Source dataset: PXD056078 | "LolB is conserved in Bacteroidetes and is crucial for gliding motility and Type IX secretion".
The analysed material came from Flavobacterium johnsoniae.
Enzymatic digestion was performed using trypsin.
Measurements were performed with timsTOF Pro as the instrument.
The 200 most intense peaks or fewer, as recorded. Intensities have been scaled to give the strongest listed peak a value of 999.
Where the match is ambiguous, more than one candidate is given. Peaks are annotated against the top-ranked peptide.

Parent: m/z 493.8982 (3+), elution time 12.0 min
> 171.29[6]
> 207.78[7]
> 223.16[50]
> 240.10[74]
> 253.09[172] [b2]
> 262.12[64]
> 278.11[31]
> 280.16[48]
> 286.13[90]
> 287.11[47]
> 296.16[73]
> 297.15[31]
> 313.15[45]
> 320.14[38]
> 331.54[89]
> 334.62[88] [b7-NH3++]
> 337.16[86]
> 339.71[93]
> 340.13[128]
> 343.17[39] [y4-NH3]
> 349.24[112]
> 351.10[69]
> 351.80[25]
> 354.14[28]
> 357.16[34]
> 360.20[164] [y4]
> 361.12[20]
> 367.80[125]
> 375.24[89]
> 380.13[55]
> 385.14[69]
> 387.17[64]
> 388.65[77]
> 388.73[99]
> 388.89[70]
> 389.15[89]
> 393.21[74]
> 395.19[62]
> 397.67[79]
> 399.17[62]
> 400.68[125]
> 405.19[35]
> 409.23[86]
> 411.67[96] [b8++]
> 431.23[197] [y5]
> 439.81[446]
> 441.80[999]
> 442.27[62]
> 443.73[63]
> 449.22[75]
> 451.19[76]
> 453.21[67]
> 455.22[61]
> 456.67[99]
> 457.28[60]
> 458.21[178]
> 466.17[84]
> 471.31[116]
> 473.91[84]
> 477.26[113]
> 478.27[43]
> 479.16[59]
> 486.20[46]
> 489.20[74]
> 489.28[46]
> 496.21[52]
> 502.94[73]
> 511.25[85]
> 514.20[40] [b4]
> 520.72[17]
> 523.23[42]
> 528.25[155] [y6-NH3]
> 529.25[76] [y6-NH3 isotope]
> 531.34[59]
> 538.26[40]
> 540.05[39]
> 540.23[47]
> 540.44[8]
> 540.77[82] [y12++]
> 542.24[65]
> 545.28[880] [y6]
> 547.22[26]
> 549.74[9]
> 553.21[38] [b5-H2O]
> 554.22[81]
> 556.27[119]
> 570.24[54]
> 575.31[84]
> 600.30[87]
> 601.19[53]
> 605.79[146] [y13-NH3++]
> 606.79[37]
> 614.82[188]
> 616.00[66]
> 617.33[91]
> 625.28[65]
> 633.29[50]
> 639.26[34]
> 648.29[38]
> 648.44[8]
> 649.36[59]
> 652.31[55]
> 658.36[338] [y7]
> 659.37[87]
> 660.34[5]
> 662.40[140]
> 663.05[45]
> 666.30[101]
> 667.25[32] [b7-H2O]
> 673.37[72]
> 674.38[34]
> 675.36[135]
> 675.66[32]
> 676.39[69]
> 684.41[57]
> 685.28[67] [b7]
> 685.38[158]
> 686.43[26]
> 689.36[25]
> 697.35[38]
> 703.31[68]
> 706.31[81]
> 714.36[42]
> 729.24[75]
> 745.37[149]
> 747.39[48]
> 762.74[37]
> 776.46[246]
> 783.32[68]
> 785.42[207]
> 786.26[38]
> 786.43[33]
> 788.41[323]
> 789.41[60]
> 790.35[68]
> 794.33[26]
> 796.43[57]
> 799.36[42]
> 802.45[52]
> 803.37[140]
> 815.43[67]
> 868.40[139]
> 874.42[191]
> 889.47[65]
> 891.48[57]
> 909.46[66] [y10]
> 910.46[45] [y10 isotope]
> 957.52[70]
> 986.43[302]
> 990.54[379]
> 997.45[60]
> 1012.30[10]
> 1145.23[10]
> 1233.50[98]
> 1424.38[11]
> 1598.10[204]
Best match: DHFNGGGHINAAGGR (prob. 0.99)
Modified residues: none; Elemental formula: C61H90N24O20; Calculated monoisotopic mass: 1478.6763 Da; Precursor mass error: -2.4 ppm; Explained intensity: 19%; Bond coverage: 9 of 14; Order not shown by the fragments: D1-H2, A12-R15